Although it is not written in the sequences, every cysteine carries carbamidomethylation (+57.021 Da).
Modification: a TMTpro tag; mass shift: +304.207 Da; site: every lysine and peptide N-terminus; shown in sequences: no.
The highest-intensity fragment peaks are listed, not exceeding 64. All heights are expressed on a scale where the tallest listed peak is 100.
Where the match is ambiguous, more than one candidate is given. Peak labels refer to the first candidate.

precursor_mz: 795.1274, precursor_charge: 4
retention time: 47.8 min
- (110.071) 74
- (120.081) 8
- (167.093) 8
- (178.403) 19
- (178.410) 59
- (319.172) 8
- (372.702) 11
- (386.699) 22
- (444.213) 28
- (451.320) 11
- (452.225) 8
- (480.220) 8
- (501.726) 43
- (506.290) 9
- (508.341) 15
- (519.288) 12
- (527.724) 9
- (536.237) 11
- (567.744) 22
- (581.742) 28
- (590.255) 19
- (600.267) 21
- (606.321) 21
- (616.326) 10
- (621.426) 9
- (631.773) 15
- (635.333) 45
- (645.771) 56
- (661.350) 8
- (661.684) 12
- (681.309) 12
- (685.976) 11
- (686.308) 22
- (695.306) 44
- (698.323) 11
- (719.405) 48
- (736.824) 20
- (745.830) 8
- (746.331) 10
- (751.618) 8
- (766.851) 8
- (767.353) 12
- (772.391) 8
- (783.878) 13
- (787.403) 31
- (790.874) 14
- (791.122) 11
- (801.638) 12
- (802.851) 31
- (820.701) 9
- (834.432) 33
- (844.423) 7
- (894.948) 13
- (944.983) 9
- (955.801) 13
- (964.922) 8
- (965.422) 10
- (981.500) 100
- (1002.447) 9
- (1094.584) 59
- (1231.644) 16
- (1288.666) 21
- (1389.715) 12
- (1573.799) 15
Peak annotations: 110.071 is immonium H; 120.081 is immonium F; 319.172 is y3; 386.699 is b4 2+; 444.213 is b5 2+; 480.220 is int(PSTGH); 501.726 is b6 2+; 506.290 is b2; 519.288 is y5; 581.742 is b7 2+; 606.321 is y6; 616.326 is y11 2+; 635.333 is b3; 645.771 is b8 2+; 695.306 is b9 2+; 719.405 is y7; 736.824 is b10-H2O 2+; 745.830 is b10 2+; 746.331 is b10 2+ isotope; 772.391 is b4; 787.403 is y15 2+; 790.874 is parent-NH3 4+; 791.122 is parent-NH3 4+ isotope; 802.851 is b11 2+; 834.432 is y8; 844.423 is y16 2+; 894.948 is y17 2+; 964.922 is b15-H2O 2+; 965.422 is b15-NH3 2+; 981.500 is y9; 1002.447 is b6; 1094.584 is y10; 1231.644 is y11; 1288.666 is y12; 1389.715 is y13; 1573.799 is y15
Leading candidate: SNEHDDCQVTNPSTGHLFDLSSLSGR
Estimated confidence: firm
Formula: C125[13C]7H206N38[15N]2O49S
Explained intensity: 69%
Bonds covered: 20 of 25
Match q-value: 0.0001
Precursor neutral mass: 3176.480 Da
Residues whose order the peaks leave open: S1-N2, P12-S13, S22-L23, S24-R26

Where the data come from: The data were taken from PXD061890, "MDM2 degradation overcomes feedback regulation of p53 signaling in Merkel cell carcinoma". The sample comes from Homo sapiens. Digestion enzyme: trypsin. Spectra from Orbitrap Fusion Lumos, fragmentation method HCD.